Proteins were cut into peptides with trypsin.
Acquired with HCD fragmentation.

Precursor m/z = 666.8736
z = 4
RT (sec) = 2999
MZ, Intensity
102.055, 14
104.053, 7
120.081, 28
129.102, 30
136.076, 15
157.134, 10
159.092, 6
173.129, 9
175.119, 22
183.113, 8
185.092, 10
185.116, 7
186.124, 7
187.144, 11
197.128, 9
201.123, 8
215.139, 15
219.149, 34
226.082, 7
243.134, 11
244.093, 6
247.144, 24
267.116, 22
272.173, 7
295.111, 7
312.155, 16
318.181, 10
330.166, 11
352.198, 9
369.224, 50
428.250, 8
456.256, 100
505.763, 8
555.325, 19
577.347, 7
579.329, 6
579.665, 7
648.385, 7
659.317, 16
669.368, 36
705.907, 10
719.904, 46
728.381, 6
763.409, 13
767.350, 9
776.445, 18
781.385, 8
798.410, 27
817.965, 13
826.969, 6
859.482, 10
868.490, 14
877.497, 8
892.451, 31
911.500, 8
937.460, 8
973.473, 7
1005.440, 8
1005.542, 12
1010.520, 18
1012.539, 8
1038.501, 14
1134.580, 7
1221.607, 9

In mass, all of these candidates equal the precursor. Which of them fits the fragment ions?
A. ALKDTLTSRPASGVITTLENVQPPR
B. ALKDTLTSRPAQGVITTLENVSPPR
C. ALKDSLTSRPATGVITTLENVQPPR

B: ALKDTLTSRPAQGVITTLENVSPPR. Totals of matched b and y ions: 6 for A, 15 for B and 6 for C.

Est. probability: 0.99
Explained peaks: 102.055 is imm E; 157.134 is a2; 175.119 is y1; 185.092 is SP internal; 185.116 is y3^2+; 187.144 is TL-CO internal; 197.128 is TL-H2O internal; 215.139 is TL internal; 226.082 is EN-H2O internal; 243.134 is LE internal; 244.093 is EN internal; 272.173 is y2; 312.155 is DTL-H2O internal; 330.166 is DTL internal; 352.198 is y3-NH3; 369.224 is y3; 428.250 is b4; 456.256 is y4; 555.325 is y5; 669.368 is y6; 719.904 is b14^2+; 776.445 is b15^2+; 781.385 is y7-NH3; 798.410 is y7; 817.965 is b16-H2O^2+; 826.969 is b16^2+; 868.490 is b17-H2O^2+; 877.497 is b17^2+; 911.500 is y8; 1012.539 is y9